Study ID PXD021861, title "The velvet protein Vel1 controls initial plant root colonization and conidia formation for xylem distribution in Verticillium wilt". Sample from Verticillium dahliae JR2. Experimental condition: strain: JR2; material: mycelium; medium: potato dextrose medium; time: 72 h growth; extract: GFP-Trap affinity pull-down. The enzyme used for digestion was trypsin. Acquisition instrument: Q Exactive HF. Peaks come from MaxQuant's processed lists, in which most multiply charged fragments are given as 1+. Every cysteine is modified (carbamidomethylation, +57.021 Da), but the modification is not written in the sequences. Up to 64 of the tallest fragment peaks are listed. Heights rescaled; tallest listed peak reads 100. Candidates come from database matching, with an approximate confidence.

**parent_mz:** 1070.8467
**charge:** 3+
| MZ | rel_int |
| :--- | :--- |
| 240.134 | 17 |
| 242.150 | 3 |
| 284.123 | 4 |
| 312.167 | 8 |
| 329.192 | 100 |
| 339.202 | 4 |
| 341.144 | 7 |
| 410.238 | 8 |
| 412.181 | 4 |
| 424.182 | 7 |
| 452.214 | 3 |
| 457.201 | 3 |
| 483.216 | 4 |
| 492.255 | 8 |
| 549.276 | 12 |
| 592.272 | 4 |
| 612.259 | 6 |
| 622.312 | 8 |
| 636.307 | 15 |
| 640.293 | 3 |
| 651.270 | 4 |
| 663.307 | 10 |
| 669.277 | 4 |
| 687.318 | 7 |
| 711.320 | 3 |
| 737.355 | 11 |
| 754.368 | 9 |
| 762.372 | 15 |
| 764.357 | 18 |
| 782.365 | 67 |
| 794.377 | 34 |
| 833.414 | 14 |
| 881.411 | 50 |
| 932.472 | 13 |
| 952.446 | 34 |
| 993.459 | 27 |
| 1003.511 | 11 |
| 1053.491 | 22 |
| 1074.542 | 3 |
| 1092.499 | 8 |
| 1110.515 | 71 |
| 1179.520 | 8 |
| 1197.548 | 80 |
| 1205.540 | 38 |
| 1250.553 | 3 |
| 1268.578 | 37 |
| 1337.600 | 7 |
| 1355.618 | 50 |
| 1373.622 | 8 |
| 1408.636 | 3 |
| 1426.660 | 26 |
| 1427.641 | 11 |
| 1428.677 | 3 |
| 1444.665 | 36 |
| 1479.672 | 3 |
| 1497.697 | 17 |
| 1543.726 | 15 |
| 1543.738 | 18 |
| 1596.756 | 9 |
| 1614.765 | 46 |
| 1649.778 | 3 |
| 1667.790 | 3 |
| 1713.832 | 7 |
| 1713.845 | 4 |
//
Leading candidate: AAGPADEGLPNPDPAAVAVAASASGTASGTSGYPGR
ID confidence: confident
Chemical formula: C135H212N40O51; Calculated monoisotopic mass: 3209.5225 Da; Precursor error: -1.3 ppm; Cleavages seen: 25 of 35; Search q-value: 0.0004; Neutral mass: 3209.518 Da; Stretches of unproven order: A1-D6, P10-N11, P12-D13, P14-A15, P34-R36
Marked peaks: 329.192 [y(3)]; 1197.548 [y(13)]; 1110.515 [y(12)]; 782.365 [b(9)]; 1355.618 [y(15)]; 881.411 [y(9)]; 1614.765 [b(18)]; 1205.540 [b(13)]; 1268.578 [y(14)]; 1444.665 [b(16)]; 952.446 [y(10)]; 794.377 [y(8)]; 993.459 [b(11)]; 1426.660 [y(16)]; 1053.491 [y(11)]; 764.357 [b(9)-H2O]; 1543.738 [b(17)]; 240.134 [PAA internal]; 1497.697 [y(17)]; 636.307 [y(6)]; 549.276 [y(5)]; 1003.511 [y(23)²⁺]; 1427.641 [b(16)-NH3]; 737.355 [y(7)]; 1596.756 [y(18)]; 754.368 [a(9)]; 1092.499 [y(12)-H2O]; 492.255 [y(4)]; 312.167 [y(3)-NH3]; 1373.622 [b(15)]; 410.238 [PAAVA internal]; 1179.520 [y(13)-H2O]; 1337.600 [y(15)-H2O]; 424.182 [PNPD internal]; 341.144 [GPAD internal]; 612.259 [b(7)]; 651.270 [b(8)-H2O]; 669.277 [b(8)]; 1713.845 [b(19)]; 339.202 [PAAV internal]; 483.216 [b(6)]; 284.123 [PAD internal]; 592.272 [PNPDPA internal]; 1667.790 [y(19)]; 452.214 [PDPAA internal]; 242.150 [AAV internal]; 1408.636 [y(16)-H2O]; 1479.672 [y(17)-H2O]; 1649.778 [y(19)-H2O]